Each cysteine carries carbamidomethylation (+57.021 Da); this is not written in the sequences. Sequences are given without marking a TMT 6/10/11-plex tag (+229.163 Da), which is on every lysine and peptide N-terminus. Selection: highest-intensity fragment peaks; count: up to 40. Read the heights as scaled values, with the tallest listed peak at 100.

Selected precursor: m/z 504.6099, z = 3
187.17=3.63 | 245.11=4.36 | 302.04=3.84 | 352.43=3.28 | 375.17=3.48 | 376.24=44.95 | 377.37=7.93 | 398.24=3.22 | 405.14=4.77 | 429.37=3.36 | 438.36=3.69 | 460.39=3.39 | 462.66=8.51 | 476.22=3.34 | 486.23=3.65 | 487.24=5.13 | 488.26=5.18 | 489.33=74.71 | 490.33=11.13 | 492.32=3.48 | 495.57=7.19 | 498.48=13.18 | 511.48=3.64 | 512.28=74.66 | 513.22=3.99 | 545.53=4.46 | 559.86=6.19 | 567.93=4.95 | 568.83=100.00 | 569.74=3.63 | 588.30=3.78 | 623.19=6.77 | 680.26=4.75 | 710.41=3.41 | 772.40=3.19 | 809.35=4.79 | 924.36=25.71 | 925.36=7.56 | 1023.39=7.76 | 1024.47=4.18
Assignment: DMFGEDVLK - 99%
Theoretical neutral mass: 1510.8107 Da; Intensity explained: 85%; Backbone bonds with an ion: 7 of 8; Protein: GTPase IMAP family member 1 (GIMAP1, Q8WWP7); Measured neutral mass: 1510.808 Da; Order not shown by the fragments: D1-M2
Identified fragments:
- 245.11: y2^2+
- 352.43: y4^2+
- 376.24: y1
- 377.37: y1 isotope
- 405.14: b5^2+
- 462.66: b6^2+
- 476.22: b2
- 489.33: y2
- 490.33: y2 isotope
- 498.48: p-H2O^3+
- 512.28: b7^2+
- 559.86: b8-H2O^2+
- 568.83: b8^2+
- 588.30: y3
- 623.19: b3
- 680.26: b4
- 809.35: b5
- 924.36: b6
- 925.36: b6 isotope
- 1023.39: b7
- 1024.47: b7 isotope

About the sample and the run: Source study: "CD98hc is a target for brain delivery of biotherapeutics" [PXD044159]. The sample derives from Homo sapiens. Digest: trypsin. The spectra come from Orbitrap Fusion, and fragmentation was by CID. Fragments were measured at unit resolution, so match them within 0.5 m/z.